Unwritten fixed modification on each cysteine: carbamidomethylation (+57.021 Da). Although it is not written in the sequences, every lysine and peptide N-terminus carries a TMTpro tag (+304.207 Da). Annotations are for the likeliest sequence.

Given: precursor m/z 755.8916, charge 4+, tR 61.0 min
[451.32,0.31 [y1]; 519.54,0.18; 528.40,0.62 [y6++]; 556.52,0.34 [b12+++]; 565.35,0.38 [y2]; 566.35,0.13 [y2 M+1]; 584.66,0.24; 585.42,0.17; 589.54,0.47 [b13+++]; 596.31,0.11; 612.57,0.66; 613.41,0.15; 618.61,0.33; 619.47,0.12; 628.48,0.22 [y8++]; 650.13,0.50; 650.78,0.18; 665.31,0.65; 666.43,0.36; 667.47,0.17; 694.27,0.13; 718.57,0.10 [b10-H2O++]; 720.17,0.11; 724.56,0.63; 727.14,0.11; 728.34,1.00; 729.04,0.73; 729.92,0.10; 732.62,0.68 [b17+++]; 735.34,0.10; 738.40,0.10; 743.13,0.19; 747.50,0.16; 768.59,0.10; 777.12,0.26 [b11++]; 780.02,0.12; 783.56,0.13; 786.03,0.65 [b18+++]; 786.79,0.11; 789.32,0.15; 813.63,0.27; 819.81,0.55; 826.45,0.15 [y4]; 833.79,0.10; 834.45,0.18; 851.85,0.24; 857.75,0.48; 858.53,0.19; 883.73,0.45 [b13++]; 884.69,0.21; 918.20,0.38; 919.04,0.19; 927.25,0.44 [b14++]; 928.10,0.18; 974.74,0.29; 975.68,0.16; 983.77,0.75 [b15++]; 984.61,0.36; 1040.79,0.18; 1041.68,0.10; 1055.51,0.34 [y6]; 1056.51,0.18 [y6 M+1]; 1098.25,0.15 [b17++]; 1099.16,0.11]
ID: EVHYHGEPISVNVSIN(deam)NCTNK (0.40); or EVHYHGEPISVN(deam)VSINNCTNK (0.30); or EVHYHGEPISVNVSINN(deam)CTNK (0.25)
The site of the modification is ambiguous.
Protein: Arrestin-C (ARR3, P36575)
Organism: Homo sapiens

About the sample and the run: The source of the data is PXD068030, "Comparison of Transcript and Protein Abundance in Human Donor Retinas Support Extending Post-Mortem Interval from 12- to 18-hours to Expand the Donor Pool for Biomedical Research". Sampled organism(s): Homo sapiens. The study tested whether extending the post-mortem interval from 12 to 18 hours changes transcript and protein abundance in human donor retinas. Paired eyes from 7 donors were used: the right eye retina was preserved at 12 hours and the left eye at 18 hours. Proteins were measured by TMTpro 16-plex quantitative proteomics, with all samples in one multiplex split into high-pH fractions. Experimental condition: material: retina (macular punch inferior to fovea); mixed in multiplex: post-mortem interval 12 h and 18 h, 7 donors; fraction: high pH fraction 23% acetonitrile. The digestion used trypsin. Spectra were recorded on Orbitrap Eclipse using CID fragmentation. Fragment tolerance: 0.5 m/z.